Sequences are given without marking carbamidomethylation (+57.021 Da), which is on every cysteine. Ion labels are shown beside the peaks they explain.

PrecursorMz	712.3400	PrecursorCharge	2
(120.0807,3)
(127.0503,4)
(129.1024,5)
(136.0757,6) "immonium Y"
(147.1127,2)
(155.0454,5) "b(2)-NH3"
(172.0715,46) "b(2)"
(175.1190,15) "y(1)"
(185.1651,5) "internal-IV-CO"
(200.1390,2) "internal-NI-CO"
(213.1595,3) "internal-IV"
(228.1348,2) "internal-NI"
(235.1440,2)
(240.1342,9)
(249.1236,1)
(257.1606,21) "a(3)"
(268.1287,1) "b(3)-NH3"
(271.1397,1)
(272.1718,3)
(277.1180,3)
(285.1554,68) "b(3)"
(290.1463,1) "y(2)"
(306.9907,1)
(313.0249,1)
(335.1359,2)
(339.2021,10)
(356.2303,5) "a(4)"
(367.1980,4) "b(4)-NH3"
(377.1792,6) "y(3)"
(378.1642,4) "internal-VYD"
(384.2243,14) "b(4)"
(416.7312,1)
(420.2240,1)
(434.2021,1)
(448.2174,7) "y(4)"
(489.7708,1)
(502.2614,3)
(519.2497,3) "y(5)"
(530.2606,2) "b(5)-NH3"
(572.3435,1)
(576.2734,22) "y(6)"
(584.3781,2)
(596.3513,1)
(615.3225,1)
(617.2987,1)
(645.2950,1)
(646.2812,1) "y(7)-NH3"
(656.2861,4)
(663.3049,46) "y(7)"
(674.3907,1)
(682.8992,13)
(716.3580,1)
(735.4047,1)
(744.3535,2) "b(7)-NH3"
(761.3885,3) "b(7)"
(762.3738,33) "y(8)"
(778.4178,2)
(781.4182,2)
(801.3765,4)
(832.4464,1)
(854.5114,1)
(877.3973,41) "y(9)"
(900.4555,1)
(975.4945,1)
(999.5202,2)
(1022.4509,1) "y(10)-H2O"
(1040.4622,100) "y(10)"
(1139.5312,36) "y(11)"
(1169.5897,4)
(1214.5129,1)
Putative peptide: GNIVYDVSGAASDR
Match confidence: 0.99
Mods: none
Elemental formula: C59H94N18O23
Precursor error: -5.9 ppm
Bond coverage: 12 of 13
Protein: Coatomer subunit beta (COPB1, P53618)
Position in protein: 801-814
Organism: Homo sapiens
Precursor neutral mass: 1422.665 Da

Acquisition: Sample organism: Homo sapiens. Which fragmentation method? HCD.